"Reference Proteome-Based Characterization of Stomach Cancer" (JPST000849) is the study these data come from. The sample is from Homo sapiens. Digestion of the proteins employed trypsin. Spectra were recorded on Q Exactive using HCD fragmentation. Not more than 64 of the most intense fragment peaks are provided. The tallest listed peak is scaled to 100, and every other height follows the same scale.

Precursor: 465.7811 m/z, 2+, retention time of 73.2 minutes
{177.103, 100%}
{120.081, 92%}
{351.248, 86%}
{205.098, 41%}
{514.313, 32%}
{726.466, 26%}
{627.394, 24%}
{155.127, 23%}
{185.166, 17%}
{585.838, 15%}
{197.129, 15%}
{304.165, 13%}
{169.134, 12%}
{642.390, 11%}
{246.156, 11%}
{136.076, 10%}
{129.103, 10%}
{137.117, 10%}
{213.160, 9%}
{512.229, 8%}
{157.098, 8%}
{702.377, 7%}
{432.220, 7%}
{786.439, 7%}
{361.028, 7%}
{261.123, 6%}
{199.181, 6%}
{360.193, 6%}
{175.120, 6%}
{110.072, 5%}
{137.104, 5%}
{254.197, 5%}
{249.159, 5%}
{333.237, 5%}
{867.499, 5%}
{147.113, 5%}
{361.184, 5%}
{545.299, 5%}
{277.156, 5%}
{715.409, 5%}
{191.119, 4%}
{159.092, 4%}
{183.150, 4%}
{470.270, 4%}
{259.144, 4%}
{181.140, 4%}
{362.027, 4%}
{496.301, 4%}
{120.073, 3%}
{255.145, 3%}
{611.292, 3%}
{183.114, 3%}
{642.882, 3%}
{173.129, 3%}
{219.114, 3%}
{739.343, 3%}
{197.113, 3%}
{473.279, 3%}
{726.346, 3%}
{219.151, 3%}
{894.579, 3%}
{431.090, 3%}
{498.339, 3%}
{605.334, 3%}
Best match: GFVLYPVK(+8.01)
Confidence in the match: firm, 99%
Monoisotopic mass: 929.5466 Da
Matched intensity: 72%
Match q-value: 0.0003
Residues the ladder does not order: G1-F2
Fragment annotation: imm F at 120.081; imm Y at 136.076; y1-H2O at 137.117; y1 at 155.127; internal PV-CO at 169.134; a2 at 177.103; internal VL-CO at 185.166; internal PV at 197.129; b2 at 205.098; internal VL at 213.160; internal LY-CO at 249.159; y2 at 254.197; internal YP at 261.123; internal LY at 277.156; b3 at 304.165; y3-H2O at 333.237; y3 at 351.248; internal YPV at 360.193; internal VLYP at 473.279; y4-H2O at 496.301; y4 at 514.313; y5 at 627.394; y6 at 726.466